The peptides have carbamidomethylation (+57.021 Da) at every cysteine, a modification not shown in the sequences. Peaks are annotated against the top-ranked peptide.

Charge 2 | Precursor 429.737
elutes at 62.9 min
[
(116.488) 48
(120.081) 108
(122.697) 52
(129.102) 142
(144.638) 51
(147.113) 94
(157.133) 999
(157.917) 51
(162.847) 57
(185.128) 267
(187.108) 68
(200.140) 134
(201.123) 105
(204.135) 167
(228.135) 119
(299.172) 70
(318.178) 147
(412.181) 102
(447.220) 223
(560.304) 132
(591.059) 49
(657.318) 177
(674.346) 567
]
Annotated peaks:
  147.113 y(1) +K
  204.135 y(2) +G
  318.178 y(3) +N
  447.220 y(4) +E
  560.304 y(5) +I
  674.346 y(6) +N
  185.128 b(2) +AI
  299.172 b(3) +N
  129.102 y(1)-H2O
  187.108 y(2)-NH3
  657.318 y(6)-NH3
  157.133 a(2)
  200.140 internal IN-CO
  228.135 internal IN
Proposed peptides:
* AINIENGK 0.99
Chemical formula: C36H63N11O13 | Theoretical neutral mass: 857.4607 Da | Cleavages seen: 6 of 7 | Termini: one end was not made by the enzyme

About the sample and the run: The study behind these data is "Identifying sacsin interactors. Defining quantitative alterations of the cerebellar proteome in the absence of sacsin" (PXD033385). Organisms in this study: Homo sapiens and Mus musculus. The sample: strain: C57BL/6; material: cerebellum; genotype: wild type; extract: whole tissue lysate (8 M urea); method: Orbitrap Exploris 480. Protease for the digest: trypsin. Fragmentation was carried out by HCD.